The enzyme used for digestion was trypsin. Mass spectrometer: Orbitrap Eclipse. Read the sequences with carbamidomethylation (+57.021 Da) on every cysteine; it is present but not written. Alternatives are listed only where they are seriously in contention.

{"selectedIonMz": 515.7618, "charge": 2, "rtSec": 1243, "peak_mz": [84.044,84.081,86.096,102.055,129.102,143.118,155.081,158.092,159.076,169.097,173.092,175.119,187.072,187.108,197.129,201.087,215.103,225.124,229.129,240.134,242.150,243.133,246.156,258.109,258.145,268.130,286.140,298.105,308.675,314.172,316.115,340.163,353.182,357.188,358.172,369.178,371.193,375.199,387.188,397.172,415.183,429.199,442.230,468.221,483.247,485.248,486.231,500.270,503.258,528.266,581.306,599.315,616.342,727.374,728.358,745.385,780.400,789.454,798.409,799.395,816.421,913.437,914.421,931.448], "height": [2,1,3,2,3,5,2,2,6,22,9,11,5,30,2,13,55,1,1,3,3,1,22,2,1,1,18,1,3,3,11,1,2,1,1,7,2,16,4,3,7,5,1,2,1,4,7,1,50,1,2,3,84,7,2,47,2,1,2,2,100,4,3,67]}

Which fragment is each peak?
* 175.119 = y1+ +R
* 246.156 = y2+ +A
* 375.199 = y3+ +E
* 503.258 = y4+ +Q
* 616.342 = y5+ +L
* 308.675 = y5++
* 745.385 = y6+ +E
* 816.421 = y7+ +A
* 931.448 = y8+ +D
* 215.103 = b2+ +VD
* 286.140 = b3+ +A
* 415.183 = b4+ +E
* 528.266 = b5+ +L
* 158.092 = y1-NH3+
* 229.129 = y2-NH3+
* 357.188 = y3-H2O+
* 358.172 = y3-NH3+
* 485.248 = y4-H2O+
* 486.231 = y4-NH3+
* 599.315 = y5-NH3+
* 727.374 = y6-H2O+
* 728.358 = y6-NH3+
* 798.409 = y7-H2O+
* 799.395 = y7-NH3+
* 913.437 = y8-H2O+
* 914.421 = y8-NH3+
* 268.130 = b3-H2O+
* 397.172 = b4-H2O+
* 187.108 = a2+
* 258.145 = a3+
* 387.188 = a4+
* 500.270 = a5+
* 159.076 = int. DA-CO
* 173.092 = int. AE-CO
* 187.072 = int. DA
* 201.087 = int. AE
* 225.124 = int. EL-H2O
* 242.150 = int. LQ
* 243.133 = int. EL
* 258.109 = int. QE
* 298.105 = int. DAE-H2O
* 314.172 = int. AEL
* 316.115 = int. DAE
* 353.182 = int. ELQ-H2O
* 371.193 = int. ELQ
* 429.199 = int. DAEL
* 442.230 = int. AELQ
* 84.044 = imm E-H2O
* 86.096 = imm L/I
* 102.055 = imm E

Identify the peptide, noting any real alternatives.
VDAELQEAR
ID confidence: confident, 99%